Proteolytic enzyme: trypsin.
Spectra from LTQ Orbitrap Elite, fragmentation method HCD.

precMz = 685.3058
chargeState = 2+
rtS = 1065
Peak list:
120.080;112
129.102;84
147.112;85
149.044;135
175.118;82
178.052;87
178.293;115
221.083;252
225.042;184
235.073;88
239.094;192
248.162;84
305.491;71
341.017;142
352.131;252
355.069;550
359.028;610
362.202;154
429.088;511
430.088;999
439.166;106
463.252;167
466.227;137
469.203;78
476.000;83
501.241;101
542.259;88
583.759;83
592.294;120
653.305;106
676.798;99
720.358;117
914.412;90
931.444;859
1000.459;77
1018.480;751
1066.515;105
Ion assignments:
931.444  y8
1018.480  y9
352.131  b3
463.252  y4
362.202  y3
466.227  y8++
592.294  y5
720.358  y6
120.080  imm(F)
653.305  prec-CH4SO++
439.166  b4
676.798  prec-NH3++
914.412  y8-NH3
235.073  internal M[Oxidation]S
147.112  y1
248.162  y2
129.102  y1-H2O
469.203  internal PNQE
1000.459  y9-H2O
Assignment: FGM[Oxidation]SPNQETNTK [99%]
Elemental formula: C56H88N16O22S
Cleavages seen: 8 of 11
Order taken from the database: F1-M3, P5-N6